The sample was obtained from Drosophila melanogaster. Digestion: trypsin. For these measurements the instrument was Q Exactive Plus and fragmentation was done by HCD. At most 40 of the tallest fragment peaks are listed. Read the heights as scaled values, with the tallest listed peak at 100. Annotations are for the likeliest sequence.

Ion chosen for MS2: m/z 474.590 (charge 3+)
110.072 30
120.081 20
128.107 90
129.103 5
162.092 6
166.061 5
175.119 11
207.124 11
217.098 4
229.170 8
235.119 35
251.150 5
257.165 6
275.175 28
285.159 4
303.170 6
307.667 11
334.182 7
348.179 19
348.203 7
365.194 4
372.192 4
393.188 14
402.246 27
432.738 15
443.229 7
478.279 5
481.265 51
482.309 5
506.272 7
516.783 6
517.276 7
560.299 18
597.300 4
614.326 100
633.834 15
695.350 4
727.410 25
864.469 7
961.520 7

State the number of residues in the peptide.
12 residues long.

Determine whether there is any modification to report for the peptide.
Yes, this peptide carries acetylation on the N-terminus.

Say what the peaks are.
175.12 -> y1 +R, 402.25 -> y3 +LN, 517.28 -> y4 +D, 614.33 -> y5 +P, 307.67 -> y5++, 727.41 -> y6 +L, 864.47 -> y7 +H, 432.74 -> y7++, 961.52 -> y8 +P, 481.27 -> y8++, 516.78 -> y9++ +A, 560.30 -> y10++ +S, 633.83 -> y11++ +F, 303.17 -> b2 +(+42.01)-LF, 695.35 -> b6, 348.18 -> b6++, 597.30 -> y5-NH3, 285.16 -> b2-H2O, 372.19 -> b3-H2O, 443.23 -> b4-H2O, 128.11 -> a1, 275.18 -> a2, 207.12 -> internal-PH-CO, 235.12 -> internal-PH, 251.15 -> internal-HL, 348.20 -> internal-PHL, 393.19 -> internal-SAPH, 110.07 -> immonium H, 120.08 -> immonium F

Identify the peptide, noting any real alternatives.
* (+42.01)-LFSAPHLPDLNR, 85%

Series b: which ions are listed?
b2 and b6.